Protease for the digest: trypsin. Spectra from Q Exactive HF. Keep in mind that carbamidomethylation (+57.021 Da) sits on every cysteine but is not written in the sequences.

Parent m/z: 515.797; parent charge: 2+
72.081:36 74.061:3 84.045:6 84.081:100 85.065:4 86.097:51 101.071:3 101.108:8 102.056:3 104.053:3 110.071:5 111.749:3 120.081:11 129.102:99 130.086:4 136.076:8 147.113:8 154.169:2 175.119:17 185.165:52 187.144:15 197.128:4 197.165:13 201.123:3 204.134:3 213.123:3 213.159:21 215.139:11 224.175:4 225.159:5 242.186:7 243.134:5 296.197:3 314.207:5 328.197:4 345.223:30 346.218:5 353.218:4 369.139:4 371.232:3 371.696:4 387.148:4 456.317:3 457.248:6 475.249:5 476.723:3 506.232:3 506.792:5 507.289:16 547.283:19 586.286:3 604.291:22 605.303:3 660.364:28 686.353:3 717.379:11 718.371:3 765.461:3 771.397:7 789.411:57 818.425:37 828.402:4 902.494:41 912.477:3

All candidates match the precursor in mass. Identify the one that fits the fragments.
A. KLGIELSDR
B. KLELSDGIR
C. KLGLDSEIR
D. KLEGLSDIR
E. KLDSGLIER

B, that is, KLELSDGIR.

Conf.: high, 99%
Peak labels: 175.119 y1 +R, 345.223 y3 +GI, 547.283 y5 +SD, 660.364 y6 +L, 789.411 y7 +E, 902.494 y8 +L, 242.186 b2 +KL, 371.232 b3 +E, 328.197 y3-NH3, 771.397 y7-H2O, 224.175 b2-H2O, 225.159 b2-NH3, 353.218 b3-H2O, 101.108 a1, 506.792 prec-H2O^2+, 507.289 prec-NH3^2+, 84.045 imm. E-H2O, 84.081 imm. K-NH3, 86.097 imm. L/I, 102.056 imm. E
Apparently also in the isolation window: VLTIEEQAK/2 at m/z 515.79, with 147.113 y1, 213.159 b2, 314.207 b3, 475.249 y4, 604.291 y5, 717.379 y6, 818.425 y7